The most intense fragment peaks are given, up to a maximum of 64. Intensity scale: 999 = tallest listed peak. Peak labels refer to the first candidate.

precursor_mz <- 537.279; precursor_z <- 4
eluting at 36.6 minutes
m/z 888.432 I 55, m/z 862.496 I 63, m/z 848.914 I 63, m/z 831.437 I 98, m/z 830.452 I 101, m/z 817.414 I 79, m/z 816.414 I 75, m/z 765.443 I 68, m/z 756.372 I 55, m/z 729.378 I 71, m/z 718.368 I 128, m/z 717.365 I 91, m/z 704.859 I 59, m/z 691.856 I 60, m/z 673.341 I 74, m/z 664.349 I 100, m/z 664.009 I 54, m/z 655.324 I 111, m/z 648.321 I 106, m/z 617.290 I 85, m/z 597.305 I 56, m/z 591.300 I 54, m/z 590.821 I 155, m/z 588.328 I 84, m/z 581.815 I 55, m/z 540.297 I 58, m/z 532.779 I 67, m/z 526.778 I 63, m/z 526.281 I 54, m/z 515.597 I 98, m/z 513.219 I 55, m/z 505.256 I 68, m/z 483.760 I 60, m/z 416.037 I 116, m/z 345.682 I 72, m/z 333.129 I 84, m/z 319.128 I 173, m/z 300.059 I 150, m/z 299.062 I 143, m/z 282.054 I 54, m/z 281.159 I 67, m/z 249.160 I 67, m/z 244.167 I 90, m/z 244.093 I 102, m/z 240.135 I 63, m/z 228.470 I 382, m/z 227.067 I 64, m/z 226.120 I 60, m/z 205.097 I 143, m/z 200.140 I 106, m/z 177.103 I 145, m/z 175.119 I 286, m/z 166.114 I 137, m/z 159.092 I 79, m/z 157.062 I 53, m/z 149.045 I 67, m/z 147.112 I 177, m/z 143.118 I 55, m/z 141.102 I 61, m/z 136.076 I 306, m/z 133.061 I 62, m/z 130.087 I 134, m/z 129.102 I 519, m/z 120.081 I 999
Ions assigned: 120.08 = immonium F, 175.12 = y1, 590.82 = b10²⁺, 166.11 = y2²⁺, 655.32 = y10²⁺, 817.41 = y13²⁺, 345.68 = y5²⁺, 532.78 = p-H2O⁴⁺, 281.16 = y4²⁺, 483.76 = b8²⁺, 704.86 = y11²⁺, 540.30 = b9²⁺, 581.82 = b10-H2O²⁺
Leading candidate: ARERPQVELTFEETERR
Assignment confidence: 0.99
PTMs: none | Monoisotopic mass: 2145.0927 Da | Intensity explained: 29% | Backbone bonds with an ion: 10 of 16 | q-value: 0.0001 | Taxon: Homo sapiens | Precursor neutral mass: 2145.087 Da

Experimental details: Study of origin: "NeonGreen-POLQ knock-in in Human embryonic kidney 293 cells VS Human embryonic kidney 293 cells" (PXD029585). The sample was obtained from Homo sapiens. The sample: strain: HEK-293T; material: nuclear extract; extract: mNeonGreen-Trap immunoprecipitation. The proteins had been digested by trypsin. For these measurements the instrument was Orbitrap Exploris 480 and fragmentation was done by HCD.